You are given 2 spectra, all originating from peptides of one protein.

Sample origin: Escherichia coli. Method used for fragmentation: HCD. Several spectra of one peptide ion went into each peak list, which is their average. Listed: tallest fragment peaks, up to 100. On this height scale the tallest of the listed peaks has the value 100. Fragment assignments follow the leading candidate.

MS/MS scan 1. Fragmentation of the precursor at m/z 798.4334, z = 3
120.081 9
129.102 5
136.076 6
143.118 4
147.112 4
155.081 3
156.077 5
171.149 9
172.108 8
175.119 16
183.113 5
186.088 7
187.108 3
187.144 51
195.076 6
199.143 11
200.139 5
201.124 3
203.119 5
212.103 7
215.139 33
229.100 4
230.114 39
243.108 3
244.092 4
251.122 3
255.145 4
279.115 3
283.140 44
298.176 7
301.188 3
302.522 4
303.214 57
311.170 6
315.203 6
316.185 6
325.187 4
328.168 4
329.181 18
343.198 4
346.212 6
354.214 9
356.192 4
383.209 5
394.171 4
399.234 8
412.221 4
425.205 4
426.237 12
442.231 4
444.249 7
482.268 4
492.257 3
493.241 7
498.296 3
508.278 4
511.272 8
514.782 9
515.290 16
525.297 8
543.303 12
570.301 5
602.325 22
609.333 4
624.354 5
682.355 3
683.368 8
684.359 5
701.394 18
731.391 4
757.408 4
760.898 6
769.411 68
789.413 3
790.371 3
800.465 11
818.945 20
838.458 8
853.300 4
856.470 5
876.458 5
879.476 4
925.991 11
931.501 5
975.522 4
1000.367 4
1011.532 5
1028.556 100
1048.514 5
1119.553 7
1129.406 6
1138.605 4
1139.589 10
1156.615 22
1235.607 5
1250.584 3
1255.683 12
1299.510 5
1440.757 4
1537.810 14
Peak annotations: y1 +R 175.119, y2 +K 303.214, y4 +PD 515.290, y5 +S 602.325, y6 +V 701.394, y7 +V 800.465, y8 +M 931.501, y9 +P 1028.556, y9 2+ 514.782, y10 +Q 1156.615, y11 +V 1255.683, y13 +GQ 1440.757, y14 +P 1537.810, y14 2+ 769.411, y15 2+ +V 818.945, y16 2+ +D 876.458, y17 2+ +V 925.991, y18 2+ +V 975.522, b2 +TL 215.139, b3 +T 316.185, b4 +Q 444.249, b7 +VVD 757.408, b8 +V 856.470, b11 +PGQ 1138.605, y6-NH3 684.359, y9-NH3 1011.532, y10-NH3 1139.589, y10-NH3 2+ 570.301, y14-NH3 2+ 760.898, b3-H2O 298.176, b4-H2O 426.237, b5-H2O 525.297, b8-H2O 838.458, a2 187.144, int. PG 155.081, int. VV-CO 171.149, int. GQ 186.088, int. VS 187.108, int. VV 199.143, int. TQ-H2O 212.103, int. PM 229.100, int. TQ 230.114, int. PGQ 283.140, int. TQV-H2O 311.170, int. VQP 325.187, int. PMV 328.168, int. TQV 329.181, int. LTQ 343.198, int. QVQ 356.192, int. QVVD 442.231
Proposed sequence: TLTQVVDVPGQVQPMVVSPDKR, very high, 99%

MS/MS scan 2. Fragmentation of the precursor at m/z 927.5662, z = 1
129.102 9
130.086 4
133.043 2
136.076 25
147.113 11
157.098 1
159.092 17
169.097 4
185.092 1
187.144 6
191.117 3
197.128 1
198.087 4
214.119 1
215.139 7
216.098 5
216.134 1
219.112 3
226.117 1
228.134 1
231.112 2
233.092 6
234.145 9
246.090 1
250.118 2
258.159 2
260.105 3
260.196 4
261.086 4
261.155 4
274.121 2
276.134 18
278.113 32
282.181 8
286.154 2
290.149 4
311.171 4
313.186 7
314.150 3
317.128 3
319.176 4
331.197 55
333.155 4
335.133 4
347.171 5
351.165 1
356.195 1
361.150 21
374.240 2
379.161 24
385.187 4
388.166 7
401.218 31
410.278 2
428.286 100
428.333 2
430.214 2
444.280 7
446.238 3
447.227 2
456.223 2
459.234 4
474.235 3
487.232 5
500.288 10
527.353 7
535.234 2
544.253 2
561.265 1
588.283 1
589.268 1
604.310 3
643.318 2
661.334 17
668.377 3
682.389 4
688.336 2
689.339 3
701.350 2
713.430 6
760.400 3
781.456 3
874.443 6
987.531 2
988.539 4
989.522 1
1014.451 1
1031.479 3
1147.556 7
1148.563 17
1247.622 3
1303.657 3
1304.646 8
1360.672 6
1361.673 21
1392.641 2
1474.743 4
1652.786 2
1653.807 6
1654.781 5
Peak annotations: y1 +K 147.113, y2 +L 260.196, y4 +PA 428.286, y5 +V 527.353, y6 +W 713.430, b2 +TL 215.139, b3 +W 401.218, b4 +V 500.288, b6 +PA 668.377, b7 +L 781.456, y1-H2O 129.102, y4-H2O 410.278, a2 187.144, int. PAL 282.181, immonium W 159.092
Proposed sequence: TLWVPALK, very high, 99%

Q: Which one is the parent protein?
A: 6-phosphogluconolactonase (pgl, P52697).

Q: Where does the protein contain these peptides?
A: TLTQVVDVPGQVQPMVVSPDKR (27-48), TLWVPALK (140-147).

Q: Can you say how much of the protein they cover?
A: 30 out of 331 residues (9%).